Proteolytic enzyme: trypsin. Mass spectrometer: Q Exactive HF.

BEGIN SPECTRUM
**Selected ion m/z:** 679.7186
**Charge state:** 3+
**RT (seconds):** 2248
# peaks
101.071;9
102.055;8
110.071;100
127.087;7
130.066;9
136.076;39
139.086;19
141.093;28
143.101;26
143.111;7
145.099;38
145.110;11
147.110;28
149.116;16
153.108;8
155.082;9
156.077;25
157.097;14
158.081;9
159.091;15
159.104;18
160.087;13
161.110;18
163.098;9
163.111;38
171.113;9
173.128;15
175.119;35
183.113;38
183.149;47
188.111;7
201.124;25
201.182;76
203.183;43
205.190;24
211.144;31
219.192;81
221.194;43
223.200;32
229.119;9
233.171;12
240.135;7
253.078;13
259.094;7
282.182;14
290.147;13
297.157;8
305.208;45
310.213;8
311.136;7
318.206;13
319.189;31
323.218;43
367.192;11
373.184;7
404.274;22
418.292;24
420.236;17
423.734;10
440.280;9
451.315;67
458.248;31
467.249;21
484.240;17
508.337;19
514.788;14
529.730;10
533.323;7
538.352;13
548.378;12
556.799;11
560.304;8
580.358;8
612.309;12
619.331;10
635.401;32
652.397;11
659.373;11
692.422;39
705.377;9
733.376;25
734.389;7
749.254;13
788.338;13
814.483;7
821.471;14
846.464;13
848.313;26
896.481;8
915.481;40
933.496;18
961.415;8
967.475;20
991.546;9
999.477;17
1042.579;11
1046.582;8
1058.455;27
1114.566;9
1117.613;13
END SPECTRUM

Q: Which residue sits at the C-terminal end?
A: It is lysine (K).

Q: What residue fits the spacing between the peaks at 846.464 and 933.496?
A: The difference is 87.032, which corresponds to serine (S), residue mass 87.032.

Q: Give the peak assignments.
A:
  102.055 Imm-E
  318.206 y3++
  420.236 b1+
  451.315 y1+
  538.352 y2+
  619.331 b4+
  635.401 y3+
  692.422 y4+
  705.377 a6+
  733.376 b6+
  821.471 y5+
  846.464 b7+
  915.481 b8-H2O+
  933.496 b8+
  1046.582 b9+
  1117.613 b10+

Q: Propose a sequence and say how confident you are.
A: [iTRAQ8plex]-DAGAGGLSLAVEGPSK[iTRAQ8plex]
Match probability: 0.99
Could also be: none

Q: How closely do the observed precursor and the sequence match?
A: Referenced to the computed m/z of 679.7194, the error is -1.2 ppm.

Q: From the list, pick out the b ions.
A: b1, b4, b6, b7, b8, b9 and b10.